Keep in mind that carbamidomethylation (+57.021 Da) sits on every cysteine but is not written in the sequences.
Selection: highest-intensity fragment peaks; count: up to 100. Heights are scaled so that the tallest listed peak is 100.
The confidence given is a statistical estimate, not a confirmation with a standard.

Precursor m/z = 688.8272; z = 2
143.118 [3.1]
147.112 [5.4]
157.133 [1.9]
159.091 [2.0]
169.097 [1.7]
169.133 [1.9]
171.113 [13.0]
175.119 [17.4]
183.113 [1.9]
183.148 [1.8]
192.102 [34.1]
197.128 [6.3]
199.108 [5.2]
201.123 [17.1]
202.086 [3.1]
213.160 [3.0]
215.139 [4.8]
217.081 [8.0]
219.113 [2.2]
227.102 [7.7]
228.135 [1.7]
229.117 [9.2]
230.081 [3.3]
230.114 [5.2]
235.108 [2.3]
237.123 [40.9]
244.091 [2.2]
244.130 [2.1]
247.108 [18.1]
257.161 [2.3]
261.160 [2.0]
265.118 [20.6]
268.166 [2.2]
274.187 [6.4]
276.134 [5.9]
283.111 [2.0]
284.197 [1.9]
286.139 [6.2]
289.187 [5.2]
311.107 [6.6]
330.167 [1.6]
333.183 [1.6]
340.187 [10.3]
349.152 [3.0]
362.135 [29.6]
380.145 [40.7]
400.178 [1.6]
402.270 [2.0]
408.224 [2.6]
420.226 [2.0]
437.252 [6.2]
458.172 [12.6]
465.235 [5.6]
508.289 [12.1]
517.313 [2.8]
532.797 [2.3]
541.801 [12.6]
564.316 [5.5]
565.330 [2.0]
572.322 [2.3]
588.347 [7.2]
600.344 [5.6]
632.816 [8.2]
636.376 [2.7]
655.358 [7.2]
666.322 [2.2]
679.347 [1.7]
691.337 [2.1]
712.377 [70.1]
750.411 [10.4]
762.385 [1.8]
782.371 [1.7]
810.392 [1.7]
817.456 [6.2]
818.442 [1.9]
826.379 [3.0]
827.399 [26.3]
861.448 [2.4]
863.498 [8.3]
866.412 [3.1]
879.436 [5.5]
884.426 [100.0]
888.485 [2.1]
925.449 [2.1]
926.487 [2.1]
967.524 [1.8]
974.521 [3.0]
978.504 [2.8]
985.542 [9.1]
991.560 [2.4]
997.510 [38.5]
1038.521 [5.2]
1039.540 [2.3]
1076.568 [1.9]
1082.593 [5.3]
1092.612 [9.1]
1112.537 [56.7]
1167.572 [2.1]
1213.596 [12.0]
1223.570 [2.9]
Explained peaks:
175.119	y1
274.187	y2
437.252	y3
508.289	y4
655.358	y5
712.377	y6
827.399	y7
884.426	y8
997.510	y9
1112.537	y10
265.118	b2
380.145	b3
257.161	y2-NH3
420.226	y3-NH3
866.412	y8-H2O
247.108	b2-H2O
362.135	b3-H2O
237.123	a2
201.123	internal-DL-CO
217.081	internal-TD
219.113	internal-FA
229.117	internal-DL
235.108	internal-AY
276.134	internal-GFA
286.139	internal-DLG
330.167	internal-TDL
Match: YTDLGDGFAYVR (firm)
Formula: C63H89N15O20
Calculated mass: 1375.6408 Da
Bonds covered: 10 of 11
Taxon: Bdellovibrio bacteriovorus
Precursor neutral mass: 1375.640 Da
Residues whose order the peaks leave open: Y1-T2
Apparently also in the isolation window: VAITQLNAYIAAK (2+, m/z 688.40): y1 147.112, b2 171.113, b3 284.197, y3 289.187, y4 402.270, y6 636.376, y7 750.411, y8 863.498, y9 991.560

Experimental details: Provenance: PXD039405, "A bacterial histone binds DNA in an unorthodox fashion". Recorded for this sample: organism: Bdellovibrio bacteriovorus; material: cells; extract: whole cell extract; method: Q Exactive, HCD, 120 min gradient. The digest was prepared with trypsin. Method used for fragmentation: HCD.